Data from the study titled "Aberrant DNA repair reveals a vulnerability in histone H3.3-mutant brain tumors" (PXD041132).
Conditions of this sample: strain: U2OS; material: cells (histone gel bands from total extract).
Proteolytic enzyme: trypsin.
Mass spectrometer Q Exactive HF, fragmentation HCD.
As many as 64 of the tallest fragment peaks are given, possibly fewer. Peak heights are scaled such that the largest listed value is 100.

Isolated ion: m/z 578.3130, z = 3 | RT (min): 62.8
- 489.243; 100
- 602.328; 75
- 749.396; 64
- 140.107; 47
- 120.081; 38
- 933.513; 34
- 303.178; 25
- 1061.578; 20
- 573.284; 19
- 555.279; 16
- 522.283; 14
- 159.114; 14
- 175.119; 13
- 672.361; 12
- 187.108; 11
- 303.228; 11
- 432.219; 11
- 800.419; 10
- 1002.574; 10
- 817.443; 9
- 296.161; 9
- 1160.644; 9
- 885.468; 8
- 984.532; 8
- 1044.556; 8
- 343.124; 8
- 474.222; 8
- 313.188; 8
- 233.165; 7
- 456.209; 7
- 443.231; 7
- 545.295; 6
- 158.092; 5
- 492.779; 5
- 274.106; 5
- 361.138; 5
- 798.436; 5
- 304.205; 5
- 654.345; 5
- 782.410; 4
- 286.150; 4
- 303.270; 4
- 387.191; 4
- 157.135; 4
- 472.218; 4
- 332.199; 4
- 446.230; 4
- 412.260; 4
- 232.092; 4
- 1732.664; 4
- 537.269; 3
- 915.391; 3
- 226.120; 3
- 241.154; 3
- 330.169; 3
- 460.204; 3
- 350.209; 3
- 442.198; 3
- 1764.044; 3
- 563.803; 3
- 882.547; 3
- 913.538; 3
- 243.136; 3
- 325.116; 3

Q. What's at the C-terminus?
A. Arginine, written R.

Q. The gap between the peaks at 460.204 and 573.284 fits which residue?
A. The distance between the peaks is 113.080, which fits the residue mass of leucine or isoleucine (L/I), 113.084.

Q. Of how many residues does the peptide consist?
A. 16 residues.

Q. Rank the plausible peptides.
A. {"VSGSELVQK(prop)FIGEGAR": "90%"}

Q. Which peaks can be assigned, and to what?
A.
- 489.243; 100 y5
- 602.328; 75 y6
- 749.396; 64 y7
- 140.107; 47 n/a
- 120.081; 38 imm. F
- 933.513; 34 y8
- 303.178; 25 y3
- 1061.578; 20 y9
- 573.284; 19 b6
- 555.279; 16 b6-H2O
- 522.283; 14 y9-H2O(2+)
- 159.114; 14 a2
- 175.119; 13 y1
- 672.361; 12 b7
- 187.108; 11 b2
- 303.228; 11 n/a
- 432.219; 11 y4
- 800.419; 10 b8
- 1002.574; 10 n/a
- 817.443; 9 y15(2+)
- 296.161; 9 n/a
- 1160.644; 9 y10
- 885.468; 8 n/a
- 984.532; 8 b9
- 1044.556; 8 y9-NH3
- 343.124; 8 n/a
- 474.222; 8 n/a
- 313.188; 8 internal QK(prop)
- 233.165; 7 n/a
- 456.209; 7 n/a
- 443.231; 7 n/a
- 545.295; 6 a6
- 158.092; 5 y1-NH3
- 492.779; 5 b9(2+)
- 274.106; 5 internal GSE
- 361.138; 5 internal SGSE
- 798.436; 5 n/a
- 304.205; 5 internal K(prop)F-CO
- 654.345; 5 b7-H2O
- 782.410; 4 b8-H2O
- 286.150; 4 y3-NH3
- 303.270; 4 n/a
- 387.191; 4 internal GSEL
- 157.135; 4 n/a
- 472.218; 4 y5-NH3
- 332.199; 4 internal K(prop)F
- 446.230; 4 n/a
- 412.260; 4 internal VQK(prop)
- 232.092; 4 internal SGS
- 1732.664; 4 n/a
- 537.269; 3 n/a
- 915.391; 3 n/a
- 226.120; 3 b3-H2O
- 241.154; 3 n/a
- 330.169; 3 internal SEL
- 460.204; 3 b5
- 350.209; 3 n/a
- 442.198; 3 b5-H2O
- 1764.044; 3 n/a
- 563.803; 3 n/a
- 882.547; 3 n/a
- 913.538; 3 n/a
- 243.136; 3 internal EL
- 325.116; 3 n/a

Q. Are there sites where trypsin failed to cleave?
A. None.

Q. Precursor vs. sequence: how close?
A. The m/z calculates to 578.3125, so the error is +0.9 ppm.

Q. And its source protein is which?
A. 26S proteasome regulatory subunit 8 (PSMC5, P62195), residues 214 to 229.